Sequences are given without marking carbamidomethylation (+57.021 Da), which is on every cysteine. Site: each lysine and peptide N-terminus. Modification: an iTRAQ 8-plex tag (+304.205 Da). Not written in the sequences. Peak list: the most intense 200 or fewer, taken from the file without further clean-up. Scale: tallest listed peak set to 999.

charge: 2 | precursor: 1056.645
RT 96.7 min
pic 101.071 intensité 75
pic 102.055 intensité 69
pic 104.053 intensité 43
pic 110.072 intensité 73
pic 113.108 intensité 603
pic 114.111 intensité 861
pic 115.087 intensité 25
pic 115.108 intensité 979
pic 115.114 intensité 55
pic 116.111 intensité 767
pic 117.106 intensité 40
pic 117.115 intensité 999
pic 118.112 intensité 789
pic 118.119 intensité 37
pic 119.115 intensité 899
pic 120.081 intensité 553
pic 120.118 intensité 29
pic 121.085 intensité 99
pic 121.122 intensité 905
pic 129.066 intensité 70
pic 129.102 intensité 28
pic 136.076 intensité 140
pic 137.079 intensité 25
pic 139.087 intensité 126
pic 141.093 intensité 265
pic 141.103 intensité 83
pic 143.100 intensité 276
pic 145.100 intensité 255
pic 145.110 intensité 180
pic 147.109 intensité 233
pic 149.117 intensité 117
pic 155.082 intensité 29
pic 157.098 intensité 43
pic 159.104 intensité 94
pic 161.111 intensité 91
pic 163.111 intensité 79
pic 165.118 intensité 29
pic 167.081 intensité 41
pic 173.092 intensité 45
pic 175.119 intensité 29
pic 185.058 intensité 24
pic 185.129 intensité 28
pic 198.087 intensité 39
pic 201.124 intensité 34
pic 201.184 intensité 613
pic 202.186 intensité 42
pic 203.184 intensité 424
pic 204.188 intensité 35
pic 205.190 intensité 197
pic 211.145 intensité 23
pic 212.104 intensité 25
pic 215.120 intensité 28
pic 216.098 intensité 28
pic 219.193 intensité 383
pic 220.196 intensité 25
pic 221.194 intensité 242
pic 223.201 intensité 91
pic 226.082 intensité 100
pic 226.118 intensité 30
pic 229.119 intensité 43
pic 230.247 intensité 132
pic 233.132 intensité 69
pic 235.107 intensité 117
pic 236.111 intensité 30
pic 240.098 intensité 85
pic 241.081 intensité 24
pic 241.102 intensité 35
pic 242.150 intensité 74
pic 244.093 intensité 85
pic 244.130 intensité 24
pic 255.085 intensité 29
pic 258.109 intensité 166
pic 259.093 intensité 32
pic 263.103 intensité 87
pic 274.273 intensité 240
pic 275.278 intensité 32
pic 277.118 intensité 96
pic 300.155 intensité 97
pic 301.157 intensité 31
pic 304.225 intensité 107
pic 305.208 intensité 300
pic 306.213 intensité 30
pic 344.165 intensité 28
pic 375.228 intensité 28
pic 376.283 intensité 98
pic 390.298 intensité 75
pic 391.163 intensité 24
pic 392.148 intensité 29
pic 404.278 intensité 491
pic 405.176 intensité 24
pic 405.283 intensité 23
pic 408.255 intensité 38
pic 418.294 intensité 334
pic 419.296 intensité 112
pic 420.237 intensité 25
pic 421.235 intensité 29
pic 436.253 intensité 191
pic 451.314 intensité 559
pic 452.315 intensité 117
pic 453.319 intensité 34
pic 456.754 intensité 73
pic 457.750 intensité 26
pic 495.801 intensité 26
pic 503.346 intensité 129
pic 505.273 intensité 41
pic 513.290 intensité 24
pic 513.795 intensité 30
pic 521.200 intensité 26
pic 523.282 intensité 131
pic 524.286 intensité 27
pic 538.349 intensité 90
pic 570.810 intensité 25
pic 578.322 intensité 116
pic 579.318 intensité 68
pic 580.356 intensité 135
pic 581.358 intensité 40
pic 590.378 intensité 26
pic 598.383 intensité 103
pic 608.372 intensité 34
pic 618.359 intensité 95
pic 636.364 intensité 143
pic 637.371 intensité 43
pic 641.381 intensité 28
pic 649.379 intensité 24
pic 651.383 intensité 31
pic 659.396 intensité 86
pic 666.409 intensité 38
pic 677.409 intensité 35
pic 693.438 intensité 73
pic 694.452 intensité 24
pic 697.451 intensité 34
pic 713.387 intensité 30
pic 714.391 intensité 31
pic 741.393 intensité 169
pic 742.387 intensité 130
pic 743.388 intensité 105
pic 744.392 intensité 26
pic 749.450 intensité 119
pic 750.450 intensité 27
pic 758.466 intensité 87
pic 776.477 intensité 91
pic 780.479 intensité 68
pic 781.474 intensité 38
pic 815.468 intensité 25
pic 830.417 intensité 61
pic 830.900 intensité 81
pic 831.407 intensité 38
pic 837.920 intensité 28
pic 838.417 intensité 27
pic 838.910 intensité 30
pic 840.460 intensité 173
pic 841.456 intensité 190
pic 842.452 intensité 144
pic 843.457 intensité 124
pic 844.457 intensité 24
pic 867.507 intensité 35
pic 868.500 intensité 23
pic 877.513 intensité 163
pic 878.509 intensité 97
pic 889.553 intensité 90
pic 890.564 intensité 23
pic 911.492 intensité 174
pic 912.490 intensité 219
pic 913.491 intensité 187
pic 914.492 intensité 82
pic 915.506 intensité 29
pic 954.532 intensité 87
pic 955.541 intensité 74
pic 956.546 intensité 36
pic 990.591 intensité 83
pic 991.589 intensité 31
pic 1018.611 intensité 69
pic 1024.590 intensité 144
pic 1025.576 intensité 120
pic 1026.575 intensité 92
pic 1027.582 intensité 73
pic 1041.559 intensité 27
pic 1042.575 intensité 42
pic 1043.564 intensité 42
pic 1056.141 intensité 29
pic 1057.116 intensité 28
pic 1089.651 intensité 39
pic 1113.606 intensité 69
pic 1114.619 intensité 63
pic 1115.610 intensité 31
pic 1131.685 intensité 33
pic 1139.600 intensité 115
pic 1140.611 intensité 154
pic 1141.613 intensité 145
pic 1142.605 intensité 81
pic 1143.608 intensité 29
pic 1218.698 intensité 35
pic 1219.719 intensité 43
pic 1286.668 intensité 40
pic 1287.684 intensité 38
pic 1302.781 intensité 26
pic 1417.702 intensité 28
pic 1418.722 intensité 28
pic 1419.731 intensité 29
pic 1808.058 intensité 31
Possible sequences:
1. VVSSVLQ(+0.98)LGNIVFK (0.98)
PTMs: deamidation on Q7; Monoisotopic mass: 2111.2816 Da; Intensity explained: 40%; From protein: Myosin-11 (MYH11, P35749); Taxon: Homo sapiens
Fragment matches: 113.108 reporter ion, 114.111 reporter ion, 115.108 reporter ion, 115.114 reporter ion, 116.111 reporter ion, 117.106 reporter ion, 117.115 reporter ion, 118.112 reporter ion, 118.119 reporter ion, 119.115 reporter ion, 120.118 reporter ion, 121.122 reporter ion, 305.208 intact tag, 306.213 intact tag+i, 376.283 a1, 404.278 b1, 405.283 b1+i, 451.314 y1, 452.315 y1+i, 453.319 y1+2i, 503.346 b2, 590.378 b3, 598.383 y2, 659.396 b4-H2O, 677.409 b4, 697.451 y3, 758.466 b5-H2O, 776.477 b5, 889.553 b6, 890.564 b6+i, 1018.611 b7, 1131.685 b8

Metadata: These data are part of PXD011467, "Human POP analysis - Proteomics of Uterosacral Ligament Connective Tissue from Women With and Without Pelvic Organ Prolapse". In terms of species, the sample is from Homo sapiens. The sample: material: uterosacral ligament connective tissue. Proteins were proteolysed with trypsin. Acquisition instrument: Q Exactive.